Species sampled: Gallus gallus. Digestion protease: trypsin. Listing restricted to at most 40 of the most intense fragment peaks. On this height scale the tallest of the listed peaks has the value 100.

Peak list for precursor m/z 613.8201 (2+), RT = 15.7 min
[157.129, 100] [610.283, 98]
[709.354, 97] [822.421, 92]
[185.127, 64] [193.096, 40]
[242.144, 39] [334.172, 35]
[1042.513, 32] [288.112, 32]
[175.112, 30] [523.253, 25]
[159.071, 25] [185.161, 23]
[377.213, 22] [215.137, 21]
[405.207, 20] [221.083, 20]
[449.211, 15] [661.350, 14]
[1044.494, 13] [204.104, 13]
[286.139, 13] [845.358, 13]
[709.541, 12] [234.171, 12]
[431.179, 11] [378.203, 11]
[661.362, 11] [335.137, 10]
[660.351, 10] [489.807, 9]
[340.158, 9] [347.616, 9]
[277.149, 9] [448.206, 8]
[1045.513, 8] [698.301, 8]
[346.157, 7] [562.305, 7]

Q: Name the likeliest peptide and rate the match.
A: AIGYLVSGYQR
Confidence: secure

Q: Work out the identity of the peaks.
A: 157.129 [a(2)] | 175.112 [y(1)] | 185.127 [b(2)] | 242.144 [b(3)] | 277.149 [int(YL)] | 286.139 [y(2)-NH3] | 334.172 [int(IGY)] | 377.213 [a(4)] | 405.207 [b(4)] | 449.211 [y(3)-NH3] | 523.253 [y(4)] | 610.283 [y(5)] | 709.354 [y(6)] | 822.421 [y(7)] | 1042.513 [y(9)]

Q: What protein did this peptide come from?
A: Alpha-2-macroglobulin (A2ML3, A0A8V0ZYC1), residues 1083 to 1093; number of other genes with the same peptide: 1.

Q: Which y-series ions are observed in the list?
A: y1, y4, y5, y6, y7 and y9.

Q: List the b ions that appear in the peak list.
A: b2, b3 and b4.